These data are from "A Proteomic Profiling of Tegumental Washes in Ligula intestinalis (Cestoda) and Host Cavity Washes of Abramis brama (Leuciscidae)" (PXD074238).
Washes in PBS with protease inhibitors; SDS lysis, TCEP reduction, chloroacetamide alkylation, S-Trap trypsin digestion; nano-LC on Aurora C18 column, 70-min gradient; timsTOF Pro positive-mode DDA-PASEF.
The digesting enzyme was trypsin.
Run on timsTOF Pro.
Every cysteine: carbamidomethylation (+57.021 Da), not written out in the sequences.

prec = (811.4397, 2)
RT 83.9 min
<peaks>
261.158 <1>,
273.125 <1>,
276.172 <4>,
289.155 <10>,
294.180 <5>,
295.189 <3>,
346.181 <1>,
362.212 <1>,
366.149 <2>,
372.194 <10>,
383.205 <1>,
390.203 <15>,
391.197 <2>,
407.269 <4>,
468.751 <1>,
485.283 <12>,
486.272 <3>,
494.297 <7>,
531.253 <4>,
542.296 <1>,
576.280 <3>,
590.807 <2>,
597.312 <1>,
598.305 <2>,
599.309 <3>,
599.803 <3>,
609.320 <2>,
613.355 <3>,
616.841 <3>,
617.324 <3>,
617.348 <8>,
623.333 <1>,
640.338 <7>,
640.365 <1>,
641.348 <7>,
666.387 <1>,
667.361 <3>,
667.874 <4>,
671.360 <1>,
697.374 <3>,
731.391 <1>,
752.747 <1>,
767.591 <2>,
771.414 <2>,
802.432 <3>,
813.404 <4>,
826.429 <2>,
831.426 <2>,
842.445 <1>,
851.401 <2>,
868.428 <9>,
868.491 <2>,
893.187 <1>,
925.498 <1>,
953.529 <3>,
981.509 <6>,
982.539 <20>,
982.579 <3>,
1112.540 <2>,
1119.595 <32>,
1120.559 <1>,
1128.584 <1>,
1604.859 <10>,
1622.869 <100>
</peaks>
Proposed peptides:
  [Formyl]-FLTLHGGNLFSLFK: good
Intensity explained: 47%
Bond coverage: 11 of 13
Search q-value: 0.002
Measured neutral mass: 1620.865 Da
Residues the ladder does not order: F1-L2, F13-K14
Interpreted peaks:
261.158  a2
276.172  y2-H2O
289.155  b2
294.180  y2
362.212  a3
366.149  HGGN internal
372.194  b3-H2O
390.203  b3
407.269  y3
485.283  b4-H2O
494.297  y4
599.309  b11-H2O++
599.803  b11-NH3++
616.841  y11++
640.338  b5
667.361  y12++
697.374  b6
802.432  precursor-H2O++
851.401  b8-NH3
868.428  b8
868.491  y7
925.498  y8
981.509  b9
982.539  y9
1119.595  y10
1128.584  b10